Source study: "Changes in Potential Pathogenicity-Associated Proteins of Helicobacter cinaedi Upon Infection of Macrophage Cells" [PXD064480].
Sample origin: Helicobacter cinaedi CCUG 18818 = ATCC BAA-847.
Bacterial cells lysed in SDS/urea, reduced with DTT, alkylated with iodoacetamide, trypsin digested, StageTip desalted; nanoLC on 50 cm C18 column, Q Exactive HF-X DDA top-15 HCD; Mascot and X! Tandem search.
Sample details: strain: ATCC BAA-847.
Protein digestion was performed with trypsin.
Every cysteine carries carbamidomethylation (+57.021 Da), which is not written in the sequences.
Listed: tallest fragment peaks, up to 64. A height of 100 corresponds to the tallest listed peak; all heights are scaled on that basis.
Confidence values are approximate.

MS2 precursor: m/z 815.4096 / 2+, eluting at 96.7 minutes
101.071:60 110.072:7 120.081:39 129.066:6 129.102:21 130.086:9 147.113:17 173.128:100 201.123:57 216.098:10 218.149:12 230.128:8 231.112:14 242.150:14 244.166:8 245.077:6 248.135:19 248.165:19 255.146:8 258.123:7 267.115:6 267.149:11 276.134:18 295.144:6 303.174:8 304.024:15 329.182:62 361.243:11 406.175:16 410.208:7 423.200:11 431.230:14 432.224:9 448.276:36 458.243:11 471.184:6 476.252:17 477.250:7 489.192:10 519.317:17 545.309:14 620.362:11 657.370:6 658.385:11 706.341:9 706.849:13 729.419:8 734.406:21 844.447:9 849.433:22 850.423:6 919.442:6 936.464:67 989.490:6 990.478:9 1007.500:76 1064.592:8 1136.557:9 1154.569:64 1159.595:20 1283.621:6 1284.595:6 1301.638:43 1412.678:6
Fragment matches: 147.113 is y1; 361.243 is y3; 448.276 is y4; 519.317 is y5; 620.362 is y6; 734.406 is y7; 849.433 is y8; 936.464 is y9; 1007.500 is y10; 1154.569 is y11; 1301.638 is y12; 201.123 is b2; 329.182 is b3; 476.252 is b4; 129.102 is y1-H2O; 130.086 is y1-NH3; 919.442 is y9-NH3; 989.490 is y10-H2O; 990.478 is y10-NH3; 1136.557 is y11-H2O; 1283.621 is y12-H2O; 1412.678 is y13-NH3; 706.341 is y13-H2O^2; 458.243 is b4-H2O; 173.128 is a2; 216.098 is int(NT); 242.150 is int(LQ); 267.149 is int(FF-CO); 276.134 is int(QF); 295.144 is int(FF); 423.200 is int(QFF); 101.071 is Imm-Q; 120.081 is Imm-F
Ranked matches: {"SLQFFASDNTASLTK": "99%"}
PTMs: none
Chemical formula: C72H112N18O25
Precursor error: +0.0 ppm
From protein: Glutamate racemase (murI, A0AAI8QH38)
Protein positions: 226-240